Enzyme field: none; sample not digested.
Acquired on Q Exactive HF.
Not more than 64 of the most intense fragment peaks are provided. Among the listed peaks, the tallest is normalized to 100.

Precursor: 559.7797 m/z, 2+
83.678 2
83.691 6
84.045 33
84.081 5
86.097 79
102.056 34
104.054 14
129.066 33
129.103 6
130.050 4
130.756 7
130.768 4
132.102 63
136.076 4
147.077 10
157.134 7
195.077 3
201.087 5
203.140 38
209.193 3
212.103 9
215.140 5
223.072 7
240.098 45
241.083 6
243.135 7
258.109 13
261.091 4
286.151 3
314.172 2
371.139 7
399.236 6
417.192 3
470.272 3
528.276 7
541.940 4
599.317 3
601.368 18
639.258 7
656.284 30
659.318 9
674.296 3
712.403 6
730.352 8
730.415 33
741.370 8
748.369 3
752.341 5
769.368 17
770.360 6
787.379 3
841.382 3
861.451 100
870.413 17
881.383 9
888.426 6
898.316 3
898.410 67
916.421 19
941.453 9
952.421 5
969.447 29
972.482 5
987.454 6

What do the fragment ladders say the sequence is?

The precursor, m/z 559.7797 with charge state 2+, has neutral mass 1117.545 Da.

y ladder, read from the C-terminal end, beginning with water plus a proton (19.018):
y1 132.102: +113.084 = L/I
y2 203.140: +71.038 = A
y? 601.368: +398.228 = an unread stretch
y? 730.415: +129.047 = E
y? 861.451: +131.036 = M
From: last y ion; to: whole peptide (MH+); difference: 257.10 = tentatively A + W, or E + Q, order unknown

Beginning at a proton (1.007), read the b ions from the N-terminus:
b2 258.109: +257.102 = tentatively A + W, or E + Q, order unknown
b? 674.296: +416.187 = an unread stretch
b? 787.379: +113.083 = L/I
b? 916.421: +129.042 = E
b? 987.454: +71.033 = A
Delta (MH+ - H2O - last b): 113.09 = L/I

Joining the ladders at b 674.296 and y 601.368: 156.10 = R

Result: <gap 257.102>MERLEAL, incomplete where a mass is shown. Leu and Ile weigh the same, so both are written L.

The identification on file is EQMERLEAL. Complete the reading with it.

257.102: EQ, 257.101 by calculation
Peptide mass: 1117.544 Da (calculated).

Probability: 99%
Peak labels: 861.451 -> y7; 86.097 -> L/I immonium; 898.410 -> b7-H2O; 132.102 -> y1; 240.098 -> b2-H2O; 203.140 -> y2; 102.056 -> a1; 730.415 -> y6; 84.045 -> E-H2O immonium; 656.284 -> b5-H2O; 969.447 -> b8-H2O; 916.421 -> b7; 601.368 -> y5; 769.368 -> b6-H2O; 104.054 -> M immonium; 258.109 -> b2; 528.276 -> int(ERLE); 243.135 -> int(LE); 371.139 -> b3-H2O; 241.083 -> b2-NH3; 888.426 -> a7; 712.403 -> y6-H2O; 399.236 -> int(ERL); 987.454 -> b8; 972.482 -> y8-NH3; 215.140 -> int(LE-CO); 201.087 -> int(EA); 261.091 -> int(ME); 470.272 -> int(RLEA); 417.192 -> int(MER); 787.379 -> b6; 286.151 -> int(ER); 674.296 -> b5; 314.172 -> y3-H2O